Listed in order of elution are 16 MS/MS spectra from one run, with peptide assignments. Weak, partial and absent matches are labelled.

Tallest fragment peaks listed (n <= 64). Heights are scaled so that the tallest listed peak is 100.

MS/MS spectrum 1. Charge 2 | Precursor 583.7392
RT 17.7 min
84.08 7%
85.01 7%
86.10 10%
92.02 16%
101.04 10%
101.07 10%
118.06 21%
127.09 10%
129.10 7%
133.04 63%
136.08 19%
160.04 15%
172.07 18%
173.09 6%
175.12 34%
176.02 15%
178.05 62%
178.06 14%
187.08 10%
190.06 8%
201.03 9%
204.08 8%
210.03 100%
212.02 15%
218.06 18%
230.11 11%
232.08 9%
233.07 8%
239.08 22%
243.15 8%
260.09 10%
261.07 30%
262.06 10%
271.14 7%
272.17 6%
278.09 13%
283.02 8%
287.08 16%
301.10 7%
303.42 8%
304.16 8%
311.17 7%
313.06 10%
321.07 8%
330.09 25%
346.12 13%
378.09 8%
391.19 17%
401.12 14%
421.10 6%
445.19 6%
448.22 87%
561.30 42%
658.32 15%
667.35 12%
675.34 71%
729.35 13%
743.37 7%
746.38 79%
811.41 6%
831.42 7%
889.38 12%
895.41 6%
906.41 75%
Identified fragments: y(1) (175.12); y(2) (304.16); y(3) (391.19); y(4) (448.22); y(5) (561.30); y(6) (675.34); y(7) (746.38); y(8) (906.41); b(1) (101.04); b(2) (261.07); b(3) (421.10); y(6)-17 (658.32); y(7)-17 (729.35); y(8)-17 (889.38); y(8)-17^2 (445.19); a(2) (233.07); internal-C[Carbamidomethyl]A-28 (204.08); internal-C[Carbamidomethyl]A (232.08); internal-C[Carbamidomethyl]C[Carbamidomethyl] (321.07); internal-C[Carbamidomethyl]AN (346.12); imm L/I (86.10); imm C(cam) (133.04)
Best match: [Carbamyl]-GC[Carbamidomethyl]C[Carbamidomethyl]ANLGSER
Confidence in the match: 90%
Formula: C42H71N17O18S2; Bond coverage: 9 of 9; From protein: Ferredoxin, 2Fe-2S (NITINOP_3223, A0A0S4KUW2); Species: Candidatus Nitrospira

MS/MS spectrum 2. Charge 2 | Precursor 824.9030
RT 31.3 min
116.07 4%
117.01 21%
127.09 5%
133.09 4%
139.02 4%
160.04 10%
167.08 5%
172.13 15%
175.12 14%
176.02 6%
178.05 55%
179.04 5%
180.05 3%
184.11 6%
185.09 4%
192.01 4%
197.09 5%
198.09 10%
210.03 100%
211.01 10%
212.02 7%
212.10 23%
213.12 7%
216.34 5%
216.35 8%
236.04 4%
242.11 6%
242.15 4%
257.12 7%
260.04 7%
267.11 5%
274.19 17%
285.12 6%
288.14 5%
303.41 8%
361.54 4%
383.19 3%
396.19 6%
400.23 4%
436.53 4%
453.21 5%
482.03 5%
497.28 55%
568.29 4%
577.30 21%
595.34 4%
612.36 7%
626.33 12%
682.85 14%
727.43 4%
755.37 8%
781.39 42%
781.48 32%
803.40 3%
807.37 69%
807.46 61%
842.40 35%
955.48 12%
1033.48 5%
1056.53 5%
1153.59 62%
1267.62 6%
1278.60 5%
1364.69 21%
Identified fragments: y(1) (175.12); y(3) (400.23); y(4) (497.28); y(5) (626.33); y(6) (755.37); y(7) (842.40); y(8) (955.48); y(9) (1056.53); y(10) (1153.59); y(10)^2 (577.30); y(11) (1267.62); y(12) (1364.69); y(12)^2 (682.85); b(2) (198.09); b(3) (285.12); y(10)-18^2 (568.29); b(3)-18 (267.11); a(3) (257.12); internal-PSPN (396.19)
Best match: [Carbamyl]-GPSPNPTLSEEPPQR
Confidence in the match: 80%

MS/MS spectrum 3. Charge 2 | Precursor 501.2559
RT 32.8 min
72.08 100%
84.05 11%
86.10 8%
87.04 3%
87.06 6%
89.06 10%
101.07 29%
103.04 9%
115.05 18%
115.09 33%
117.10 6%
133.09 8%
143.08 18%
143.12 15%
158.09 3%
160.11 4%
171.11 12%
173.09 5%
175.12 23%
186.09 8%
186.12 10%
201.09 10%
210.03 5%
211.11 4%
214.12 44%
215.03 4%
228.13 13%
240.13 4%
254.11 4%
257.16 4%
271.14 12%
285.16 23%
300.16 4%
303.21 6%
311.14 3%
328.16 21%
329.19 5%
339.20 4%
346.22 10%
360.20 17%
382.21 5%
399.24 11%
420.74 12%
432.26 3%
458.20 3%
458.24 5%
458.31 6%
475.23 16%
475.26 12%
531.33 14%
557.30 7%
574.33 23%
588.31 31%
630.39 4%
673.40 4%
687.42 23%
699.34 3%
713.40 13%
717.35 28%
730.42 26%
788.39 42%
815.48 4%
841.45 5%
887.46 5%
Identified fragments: y(1) (175.12); y(3) (360.20); y(4) (475.23); y(5) (588.31); y(6) (717.35); y(7) (788.39); y(8) (887.46); b(1) (115.05); b(2) (214.12); b(3) (285.16); y(1)-17 (158.09); y(4)-17 (458.20); y(6)-18 (699.34); a(1) (87.06); a(2) (186.12); a(3) (257.16); internal-VA-28 (143.12); internal-VA (171.11); internal-AE-28 (173.09); internal-NA (186.09); internal-AE (201.09); internal-VAE (300.16); imm V (72.08); imm E-18 (84.05); imm L/I (86.10)
Best match: [Carbamyl]-AVAEIDNAR
Confidence in the match: 85%
Formula: C40H68N14O16; Bond coverage: 7 of 8; From protein: Putative RND-type efflux transporter, membrane-fusion protein (NITINOP_0715, A0A0S4KR91); Species: Candidatus Nitrospira

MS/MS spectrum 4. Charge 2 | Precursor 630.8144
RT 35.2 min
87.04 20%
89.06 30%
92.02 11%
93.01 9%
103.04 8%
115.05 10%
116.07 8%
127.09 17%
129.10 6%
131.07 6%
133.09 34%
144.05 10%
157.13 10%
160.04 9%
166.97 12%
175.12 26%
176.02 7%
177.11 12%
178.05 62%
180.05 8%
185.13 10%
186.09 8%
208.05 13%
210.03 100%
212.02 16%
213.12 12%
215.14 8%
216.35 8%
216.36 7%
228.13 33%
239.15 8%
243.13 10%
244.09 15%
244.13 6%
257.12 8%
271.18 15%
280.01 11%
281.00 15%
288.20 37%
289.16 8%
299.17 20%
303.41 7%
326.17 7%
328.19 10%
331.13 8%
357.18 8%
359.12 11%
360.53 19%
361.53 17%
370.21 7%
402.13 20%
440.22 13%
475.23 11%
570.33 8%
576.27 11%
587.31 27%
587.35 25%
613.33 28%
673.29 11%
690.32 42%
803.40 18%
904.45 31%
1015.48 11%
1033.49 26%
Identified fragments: y(1) (175.12); y(2) (289.16); y(4) (475.23); y(5) (576.27); y(6) (690.32); y(7) (803.40); y(8) (904.45); y(9) (1033.49); b(1) (115.05); b(2) (228.13); b(3) (357.18); y(6)-17 (673.29); y(9)-18 (1015.48); b(4)-18 (440.22)
Best match: [Carbamyl]-AIETINTGENR
Confidence in the match: 85%
Formula: C50H85N17O21; Bond coverage: 9 of 10; From protein: Putative Response regulator, CheY-like (NITINOP_1548, A0A0S4KVV2); Species: Candidatus Nitrospira

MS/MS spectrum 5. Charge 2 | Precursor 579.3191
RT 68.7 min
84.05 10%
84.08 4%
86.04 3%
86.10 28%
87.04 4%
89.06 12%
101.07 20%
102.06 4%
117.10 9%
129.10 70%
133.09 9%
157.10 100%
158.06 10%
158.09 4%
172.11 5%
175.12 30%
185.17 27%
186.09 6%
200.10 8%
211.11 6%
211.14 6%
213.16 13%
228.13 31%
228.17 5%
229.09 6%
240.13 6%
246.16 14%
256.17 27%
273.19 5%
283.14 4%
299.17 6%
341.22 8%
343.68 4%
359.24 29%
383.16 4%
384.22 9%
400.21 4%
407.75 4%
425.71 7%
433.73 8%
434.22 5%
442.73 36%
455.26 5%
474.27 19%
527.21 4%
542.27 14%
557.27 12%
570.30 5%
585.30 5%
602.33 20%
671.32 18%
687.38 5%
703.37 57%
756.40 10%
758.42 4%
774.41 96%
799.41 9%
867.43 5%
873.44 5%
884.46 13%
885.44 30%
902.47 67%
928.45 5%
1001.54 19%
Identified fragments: y(1) (175.12); y(2) (246.16); y(3) (359.24); y(4) (474.27); y(5) (602.33); y(6) (703.37); y(7) (774.41); y(8) (902.47); y(9) (1001.54); b(1) (157.10); b(2) (256.17); b(3) (384.22); b(4) (455.26); y(1)-17 (158.09); y(5)-17 (585.30); y(6)-17^2 (343.68); y(7)-18 (756.40); y(8)-18 (884.46); y(8)-17 (885.44); y(8)-18^2 (442.73); a(1) (129.10); a(2) (228.17); internal-QA-28 (172.11); internal-QA (200.10); internal-VQ (228.13); internal-VQA (299.17); imm Q-17 (84.05); imm L/I (86.10); imm Q (101.07)
Best match: [Carbamyl]-LVQATQDLAR
Confidence in the match: 85%
Formula: C48H84N16O17; Bond coverage: 9 of 9; From protein: Toluene efflux pump periplasmic linker protein TtgA (ttgA, A0A0S4KRY5); Species: Candidatus Nitrospira

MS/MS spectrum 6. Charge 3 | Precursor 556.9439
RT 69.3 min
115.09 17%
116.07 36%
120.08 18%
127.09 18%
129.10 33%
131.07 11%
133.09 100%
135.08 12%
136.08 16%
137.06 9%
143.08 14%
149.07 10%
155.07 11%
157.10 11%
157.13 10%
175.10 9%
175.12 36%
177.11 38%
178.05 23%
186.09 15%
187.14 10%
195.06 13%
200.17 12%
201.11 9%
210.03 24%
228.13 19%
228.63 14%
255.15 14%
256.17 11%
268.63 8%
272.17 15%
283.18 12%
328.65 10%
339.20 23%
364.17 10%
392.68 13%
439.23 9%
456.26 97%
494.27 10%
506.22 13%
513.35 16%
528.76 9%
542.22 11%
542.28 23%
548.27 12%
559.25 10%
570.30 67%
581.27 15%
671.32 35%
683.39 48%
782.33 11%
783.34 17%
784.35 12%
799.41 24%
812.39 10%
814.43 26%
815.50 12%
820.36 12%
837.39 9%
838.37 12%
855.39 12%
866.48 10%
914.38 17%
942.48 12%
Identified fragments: y(1) (175.12); y(2) (272.17); y(4) (456.26); y(4)^2 (228.63); y(5) (570.30); y(6) (683.39); y(7) (814.43); y(9) (942.48); b(6) (559.25); b(7)^2 (328.65); b(8)^2 (364.17); b(9) (784.35); b(9)^2 (392.68); y(2)-17 (255.15); y(4)-17 (439.23); b(6)-17 (542.22); b(10)-18 (837.39); b(10)-17 (838.37)
Best match: [Carbamyl]-TGKGDGPAGAMLNPSPR
Confidence in the match: 75%
Close rivals: TGK[Carbamyl]GDGPAGAMLNPSPR 5%
These differ only in where the modification sits.
From protein: Cytochrome c domain-containing protein (NITINOP_1958, A0A0S4KZ06); Species: Candidatus Nitrospira

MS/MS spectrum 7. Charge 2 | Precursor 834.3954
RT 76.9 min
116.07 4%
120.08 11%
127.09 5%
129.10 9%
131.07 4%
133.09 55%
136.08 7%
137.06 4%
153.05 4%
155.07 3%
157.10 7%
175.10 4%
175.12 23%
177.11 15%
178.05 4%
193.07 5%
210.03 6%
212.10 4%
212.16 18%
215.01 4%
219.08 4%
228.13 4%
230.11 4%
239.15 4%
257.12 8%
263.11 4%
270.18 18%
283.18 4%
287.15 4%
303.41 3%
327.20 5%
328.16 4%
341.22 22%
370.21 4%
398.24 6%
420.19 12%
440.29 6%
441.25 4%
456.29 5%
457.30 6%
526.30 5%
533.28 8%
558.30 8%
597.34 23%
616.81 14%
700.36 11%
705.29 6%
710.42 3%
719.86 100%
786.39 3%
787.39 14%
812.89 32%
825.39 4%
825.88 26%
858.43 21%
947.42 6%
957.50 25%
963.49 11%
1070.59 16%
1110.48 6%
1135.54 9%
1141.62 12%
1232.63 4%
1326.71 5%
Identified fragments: y(1) (175.12); y(5) (558.30); y(8) (963.49); y(10) (1135.54); y(12)^2 (719.86); b(6) (705.29); b(8) (947.42); b(9) (1110.48); precursor-18^2 (825.39); precursor-17^2 (825.88); imm F (120.08); imm Y (136.08)
Best match: [Carbamyl]-ADFRGDLEYPTNAR
Confidence in the match: 30%

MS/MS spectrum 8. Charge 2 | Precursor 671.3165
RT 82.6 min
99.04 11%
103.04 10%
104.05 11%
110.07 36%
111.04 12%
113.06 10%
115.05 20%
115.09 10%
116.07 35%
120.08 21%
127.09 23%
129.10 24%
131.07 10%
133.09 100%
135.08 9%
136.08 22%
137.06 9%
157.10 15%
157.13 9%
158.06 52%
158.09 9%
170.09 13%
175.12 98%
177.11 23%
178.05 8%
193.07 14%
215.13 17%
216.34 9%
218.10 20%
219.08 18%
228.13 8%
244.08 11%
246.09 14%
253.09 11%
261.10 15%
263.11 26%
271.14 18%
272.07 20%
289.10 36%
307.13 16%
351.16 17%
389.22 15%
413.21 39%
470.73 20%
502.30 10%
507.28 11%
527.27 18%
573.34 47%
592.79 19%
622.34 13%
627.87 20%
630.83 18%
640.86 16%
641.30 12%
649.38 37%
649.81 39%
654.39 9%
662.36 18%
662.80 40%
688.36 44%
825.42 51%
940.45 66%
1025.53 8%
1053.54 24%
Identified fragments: y(1) (175.12); y(3) (389.22); y(4) (502.30); y(5) (573.34); y(6) (688.36); y(7) (825.42); y(7)^2 (413.21); y(8) (940.45); y(8)^2 (470.73); y(9) (1053.54); y(9)^2 (527.27); y(10)^2 (592.79); b(1) (158.06); b(2) (289.10); y(1)-17 (158.09); b(2)-17 (272.07); a(2) (261.10); precursor-17^2 (662.80); internal-DH (253.09); imm M (104.05); imm H (110.07)
Best match: [Carbamyl]-NMLDHDAIVDR
Confidence in the match: 85%
Formula: C54H88N18O20S; Bond coverage: 9 of 10; From protein: Putative Iron(III) dicitrate transport protein FecA (NITINOP_1884, A0A0S4KUJ1); Species: Candidatus Nitrospira

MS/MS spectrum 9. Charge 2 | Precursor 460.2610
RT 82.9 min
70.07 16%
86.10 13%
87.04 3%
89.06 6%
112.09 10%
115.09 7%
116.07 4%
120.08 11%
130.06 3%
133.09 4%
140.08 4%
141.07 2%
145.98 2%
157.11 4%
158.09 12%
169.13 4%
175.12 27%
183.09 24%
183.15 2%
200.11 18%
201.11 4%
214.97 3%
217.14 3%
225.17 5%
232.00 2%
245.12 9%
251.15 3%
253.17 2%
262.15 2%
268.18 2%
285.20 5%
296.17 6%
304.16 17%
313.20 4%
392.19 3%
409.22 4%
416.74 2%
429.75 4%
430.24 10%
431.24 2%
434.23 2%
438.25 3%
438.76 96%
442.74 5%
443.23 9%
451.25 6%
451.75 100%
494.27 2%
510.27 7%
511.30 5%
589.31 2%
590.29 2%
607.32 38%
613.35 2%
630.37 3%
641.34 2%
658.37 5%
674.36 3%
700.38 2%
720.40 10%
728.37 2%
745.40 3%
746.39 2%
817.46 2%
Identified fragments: y(1) (175.12); y(2) (262.15); y(3) (409.22); y(4) (510.27); y(5) (607.32); y(5)^2 (304.16); y(6) (720.40); b(1) (200.11); b(2) (313.20); b(4) (511.30); b(5) (658.37); b(6) (745.40); y(1)-18 (157.11); y(1)-17 (158.09); y(2)-17 (245.12); y(3)-17 (392.19); y(5)-18 (589.31); y(5)-17 (590.29); b(2)-17 (296.17); b(4)-17 (494.27); b(5)-17 (641.34); b(6)-17 (728.37); a(2) (285.20); a(5) (630.37); precursor-18^2 (451.25); precursor-17^2 (451.75); imm P (70.07); imm L/I (86.10); imm R-17 (112.09); imm F (120.08)
Best match: [Carbamyl]-RIPTFSR
Confidence in the match: 90%
Formula: C40H66N14O11; Bond coverage: 6 of 6; From protein: Putative agmatinase 2 (speB, A0A0S4KUT0); Species: Candidatus Nitrospira

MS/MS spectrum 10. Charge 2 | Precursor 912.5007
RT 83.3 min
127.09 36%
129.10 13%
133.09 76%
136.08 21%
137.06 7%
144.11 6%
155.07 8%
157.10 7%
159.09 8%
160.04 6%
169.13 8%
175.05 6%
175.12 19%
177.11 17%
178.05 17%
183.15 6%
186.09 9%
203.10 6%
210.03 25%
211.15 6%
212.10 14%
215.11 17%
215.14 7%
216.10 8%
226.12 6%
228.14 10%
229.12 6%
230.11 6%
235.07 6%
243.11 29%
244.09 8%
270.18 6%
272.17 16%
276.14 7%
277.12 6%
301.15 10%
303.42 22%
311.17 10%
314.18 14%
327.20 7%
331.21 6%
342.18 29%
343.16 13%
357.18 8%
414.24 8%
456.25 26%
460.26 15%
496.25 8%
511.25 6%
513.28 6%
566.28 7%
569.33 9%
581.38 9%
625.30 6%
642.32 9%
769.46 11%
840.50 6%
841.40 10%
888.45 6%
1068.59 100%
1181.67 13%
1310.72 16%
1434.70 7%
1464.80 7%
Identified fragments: y(1) (175.12); y(2) (272.17); y(12) (1310.72); b(3) (244.09); b(4) (343.16); a(3) (216.10)
Best match: ADGVAVVAEGVIEILDPR selected as M+1
Confidence in the match: 50%
Close rivals: RPVHFSNRQTGRVNR 10%
The evidence is split between these peptides.

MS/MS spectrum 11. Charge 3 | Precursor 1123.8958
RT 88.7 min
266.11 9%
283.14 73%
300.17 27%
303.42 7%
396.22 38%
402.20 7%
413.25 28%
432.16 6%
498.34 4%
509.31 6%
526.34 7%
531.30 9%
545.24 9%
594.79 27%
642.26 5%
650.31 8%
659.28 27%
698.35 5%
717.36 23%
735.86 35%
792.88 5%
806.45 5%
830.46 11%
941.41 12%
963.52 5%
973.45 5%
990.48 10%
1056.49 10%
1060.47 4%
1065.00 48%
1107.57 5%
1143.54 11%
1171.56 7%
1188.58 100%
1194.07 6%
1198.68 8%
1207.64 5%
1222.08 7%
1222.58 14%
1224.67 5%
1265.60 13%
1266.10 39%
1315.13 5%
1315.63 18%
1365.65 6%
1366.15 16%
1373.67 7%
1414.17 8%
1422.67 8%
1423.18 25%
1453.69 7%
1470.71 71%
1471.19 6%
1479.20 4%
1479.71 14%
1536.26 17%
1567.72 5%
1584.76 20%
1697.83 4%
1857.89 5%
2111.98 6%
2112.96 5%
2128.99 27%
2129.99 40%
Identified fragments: y(4) (531.30); y(6) (717.36); y(7) (830.46); y(8) (990.48); y(10) (1188.58); y(10)^2 (594.79); y(12) (1373.67); y(13) (1470.71); y(13)^2 (735.86); y(14) (1584.76); y(14)^2 (792.88); y(15) (1697.83); y(19) (2128.99); y(19)^2 (1065.00); y(23)^2 (1222.08); y(24)^2 (1265.60); y(25)^2 (1315.13); y(26)^2 (1365.65); y(27)^2 (1422.67); b(2) (300.17); b(3) (413.25); b(4) (526.34); y(8)-17 (973.45); y(10)-17 (1171.56); y(11)-17^2 (650.31); y(13)-17 (1453.69); y(14)-17 (1567.72); y(19)-17 (2111.98); y(19)-17^2 (1056.49); y(27)-17^2 (1414.17); b(2)-17 (283.14); b(3)-17 (396.22); b(4)-17 (509.31); b(12)-17 (1224.67); a(4) (498.34); internal-NTVS (402.20); internal-PSSC[Carbamidomethyl] (432.16); internal-PSSC[Carbamidomethyl]I (545.24); internal-PSSC[Carbamidomethyl]IN (659.28); y(23)^2 M+1 (1222.58); y(24)^2 M+1 (1266.10); y(26)^2 M+1 (1366.15); y(27)^2 M+1 (1423.18); y(19) M+1 (2129.99)
Best match: [Carbamyl]-KQLLNTVSGTGVPSSC[Carbamidomethyl]INPGQPTC[Carbamidomethyl]LGENNKR
Confidence in the match: 45%
Close rivals: K[Carbamyl]QLLNTVSGTGVPSSC[Carbamidomethyl]INPGQPTC[Carbamidomethyl]LGENNKR 45%
These differ only in where the modification sits.
From protein: Putative Iron(III) dicitrate transport protein FecA (NITINOP_1884, A0A0S4KUJ1); Species: Candidatus Nitrospira

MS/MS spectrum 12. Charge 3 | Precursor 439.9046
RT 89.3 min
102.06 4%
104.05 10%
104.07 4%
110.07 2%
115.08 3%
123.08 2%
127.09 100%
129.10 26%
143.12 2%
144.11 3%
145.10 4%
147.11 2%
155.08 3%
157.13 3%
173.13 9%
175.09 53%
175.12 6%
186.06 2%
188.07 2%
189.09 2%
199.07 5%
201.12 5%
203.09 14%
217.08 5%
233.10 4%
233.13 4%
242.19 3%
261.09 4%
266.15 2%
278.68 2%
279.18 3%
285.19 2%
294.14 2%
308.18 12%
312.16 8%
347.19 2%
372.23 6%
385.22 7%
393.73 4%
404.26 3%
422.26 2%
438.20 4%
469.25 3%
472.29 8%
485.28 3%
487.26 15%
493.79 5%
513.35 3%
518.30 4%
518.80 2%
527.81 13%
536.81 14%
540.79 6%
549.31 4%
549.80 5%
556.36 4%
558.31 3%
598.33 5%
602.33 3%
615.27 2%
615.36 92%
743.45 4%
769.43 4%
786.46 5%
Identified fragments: y(1) (147.11); y(3) (404.26); y(4) (518.30); y(5) (615.36); y(5)^2 (308.18); y(6) (786.46); y(6)^2 (393.73); y(8)^2 (493.79); y(9)^2 (558.31); b(2) (203.09); y(1)-18 (129.10); y(5)-17 (598.33); y(6)-17 (769.43); y(6)-17^2 (385.22); y(8)-17^2 (485.28); y(9)-18^2 (549.31); y(9)-17^2 (549.80); a(2) (175.09); internal-SL-28 (173.13); internal-ES-28 (189.09); internal-ES-18 (199.07); internal-SL (201.12); internal-ES (217.08); internal-ME-28 (233.10); internal-ME (261.09); internal-LK[Carbamyl] (285.19); internal-PNTR (469.25); imm E (102.06); imm M (104.05)
Best match: AMESLK[Carbamyl]PNTRK
Confidence in the match: 85%
Formula: C54H96N18O18S; Bond coverage: 7 of 10; From protein: Cytochrome c-554 (cycA, A0A0S4KP21); Species: Candidatus Nitrospira

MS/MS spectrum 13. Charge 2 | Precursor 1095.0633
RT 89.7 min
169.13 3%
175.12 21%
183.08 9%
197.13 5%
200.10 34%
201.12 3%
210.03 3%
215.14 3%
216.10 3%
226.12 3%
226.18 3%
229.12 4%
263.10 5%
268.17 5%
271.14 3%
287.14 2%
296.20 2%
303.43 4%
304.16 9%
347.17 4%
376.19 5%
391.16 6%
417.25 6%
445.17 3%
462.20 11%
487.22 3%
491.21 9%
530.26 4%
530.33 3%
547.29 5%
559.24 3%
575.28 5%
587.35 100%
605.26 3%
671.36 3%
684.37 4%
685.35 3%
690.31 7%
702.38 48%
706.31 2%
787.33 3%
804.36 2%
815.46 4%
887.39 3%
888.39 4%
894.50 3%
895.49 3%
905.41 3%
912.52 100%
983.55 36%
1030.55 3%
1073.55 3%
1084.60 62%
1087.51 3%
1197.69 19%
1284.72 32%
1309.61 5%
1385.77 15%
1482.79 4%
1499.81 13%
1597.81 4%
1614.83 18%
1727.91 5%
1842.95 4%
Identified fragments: y(1) (175.12); y(2) (304.16); y(3) (417.25); y(4) (530.33); y(5) (587.35); y(6) (702.38); y(7) (815.46); y(8) (912.52); y(9) (983.55); y(10) (1084.60); y(11) (1197.69); y(12) (1284.72); y(13) (1385.77); y(14) (1499.81); y(15) (1614.83); y(16) (1727.91); y(17) (1842.95); b(2) (200.10); b(3) (347.17); b(4) (462.20); b(5) (575.28); b(6) (690.31); b(7) (804.36); b(8) (905.41); y(2)-17 (287.14); y(6)-18 (684.37); y(6)-17 (685.35); y(8)-18 (894.50); y(8)-17 (895.49); y(14)-17 (1482.79); y(15)-17 (1597.81); b(2)-17 (183.08); b(4)-17 (445.17); b(7)-17 (787.33); b(8)-18 (887.39); b(10)-18 (1087.51); a(5) (547.29); internal-IT-18 (197.13); internal-SI (201.12); internal-IT (215.14); internal-NT (216.10); internal-DL (229.12); internal-FD (263.10); internal-FDL (376.19); internal-QFD (391.16); internal-FDLD (491.21)
Best match: AQFDLDNTSITAPIN[Deamidated]GLIER
Confidence in the match: 99%
Formula: C95H153N25O34; Bond coverage: 18 of 19; From protein: Toluene efflux pump periplasmic linker protein TtgA (ttgA, A0A0S4KRY5); Species: Candidatus Nitrospira

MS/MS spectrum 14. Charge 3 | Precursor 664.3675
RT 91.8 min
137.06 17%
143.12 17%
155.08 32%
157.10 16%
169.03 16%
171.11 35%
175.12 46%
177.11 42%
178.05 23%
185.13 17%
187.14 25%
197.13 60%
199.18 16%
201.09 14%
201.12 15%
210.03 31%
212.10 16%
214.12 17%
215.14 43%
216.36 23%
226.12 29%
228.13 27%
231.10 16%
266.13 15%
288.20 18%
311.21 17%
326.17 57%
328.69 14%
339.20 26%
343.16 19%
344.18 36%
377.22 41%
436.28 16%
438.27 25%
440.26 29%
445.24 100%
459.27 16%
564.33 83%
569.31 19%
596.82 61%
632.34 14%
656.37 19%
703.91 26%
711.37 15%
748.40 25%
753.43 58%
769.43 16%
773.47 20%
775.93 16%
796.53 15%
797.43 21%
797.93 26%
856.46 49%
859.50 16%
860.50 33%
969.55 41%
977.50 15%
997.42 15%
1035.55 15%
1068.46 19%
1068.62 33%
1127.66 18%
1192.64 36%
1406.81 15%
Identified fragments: y(5) (445.24); y(12) (1192.64); y(12)^2 (596.82); y(13)^2 (632.34); y(15)^2 (711.37); b(2) (215.14); b(3) (344.18); y(5)-18^2 (214.12); y(10)-17 (977.50); b(2)-18 (197.13); b(3)-18 (326.17); a(2) (187.14)
Best match: LTEIIGTAPTALDHIPGSGK
Confidence in the match: 90%
Formula: C88H147N23O29; Bond coverage: 6 of 19; From protein: Putative Iron(III) dicitrate transport protein FecA (NITINOP_1884, A0A0S4KUJ1); Species: Candidatus Nitrospira

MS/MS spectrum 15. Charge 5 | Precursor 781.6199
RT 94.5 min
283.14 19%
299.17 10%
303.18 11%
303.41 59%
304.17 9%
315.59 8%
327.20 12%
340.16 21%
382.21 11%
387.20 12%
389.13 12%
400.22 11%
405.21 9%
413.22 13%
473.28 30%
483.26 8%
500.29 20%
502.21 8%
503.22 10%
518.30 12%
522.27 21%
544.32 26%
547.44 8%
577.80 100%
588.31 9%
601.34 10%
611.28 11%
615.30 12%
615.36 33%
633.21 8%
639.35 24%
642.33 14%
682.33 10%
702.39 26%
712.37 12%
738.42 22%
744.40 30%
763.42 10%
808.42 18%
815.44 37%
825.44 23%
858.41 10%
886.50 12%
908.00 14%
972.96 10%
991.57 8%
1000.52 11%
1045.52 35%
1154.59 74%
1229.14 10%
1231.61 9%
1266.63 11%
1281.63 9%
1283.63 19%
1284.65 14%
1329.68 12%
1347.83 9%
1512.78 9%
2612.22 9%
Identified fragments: y(2) (303.18); y(4) (473.28); y(5) (544.32); y(6) (615.36); y(7) (744.40); y(8) (815.44); y(10) (1000.52); y(12) (1154.59); y(12)^2 (577.80); y(13) (1283.63); y(13)^2 (642.33); b(3) (299.17); b(7) (712.37); b(8) (825.44); b(12) (1284.65); b(8)-17 (808.42); internal-PAN (283.14); internal-PGGQ (340.16); internal-PANV (382.21); internal-PANVT (483.26)
Best match: VQALDNALMSQLNIPANVTGVVIASVEPGGQAEAAGLQR selected as M+2
Confidence in the match: 85%
Formula: C167H281N49O56S; Bond coverage: 13 of 38; From protein: Protease Do (degP, A0A0S4KWP4); Species: Candidatus Nitrospira

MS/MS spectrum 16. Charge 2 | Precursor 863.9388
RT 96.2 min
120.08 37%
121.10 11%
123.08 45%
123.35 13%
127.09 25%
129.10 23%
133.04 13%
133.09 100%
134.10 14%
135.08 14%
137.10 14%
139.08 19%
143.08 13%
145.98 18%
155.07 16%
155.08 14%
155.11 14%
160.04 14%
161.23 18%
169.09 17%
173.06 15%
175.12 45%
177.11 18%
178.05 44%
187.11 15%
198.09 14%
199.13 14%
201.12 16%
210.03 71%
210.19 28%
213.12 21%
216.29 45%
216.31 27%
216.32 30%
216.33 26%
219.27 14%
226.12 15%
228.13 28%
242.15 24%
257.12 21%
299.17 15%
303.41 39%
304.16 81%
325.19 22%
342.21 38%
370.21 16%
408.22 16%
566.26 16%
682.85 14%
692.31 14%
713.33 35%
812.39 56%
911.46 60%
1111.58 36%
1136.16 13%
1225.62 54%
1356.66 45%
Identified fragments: y(1) (175.12); y(2) (304.16); y(4) (566.26); y(5) (713.33); y(6) (812.39); y(7) (911.46); y(9) (1111.58); y(10) (1225.62); y(11) (1356.66); b(3) (242.15); b(4) (299.17); b(5) (370.21); a(5) (342.21); internal-GLG (228.13); imm F (120.08)
Best match: AGLGAMNSLVVFFDER selected as M+1
Confidence in the match: 99%
Formula: C77H120N20O23S; Bond coverage: 11 of 15; From protein: Uncharacterized protein (NITINOP_2473, A0A0S4KTS7); Species: Candidatus Nitrospira

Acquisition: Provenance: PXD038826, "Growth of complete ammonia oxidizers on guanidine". Sample organism: Candidatus Nitrospira inopinata. Proteomics of the comammox bacterium Nitrospira inopinata grown on guanidine or ammonium as sole substrate. The design compares protein expression between the two substrate treatments, with replicate cultures. Proteins were digested with trypsin. Fragmentation by HCD; spectra measured on Q Exactive HF.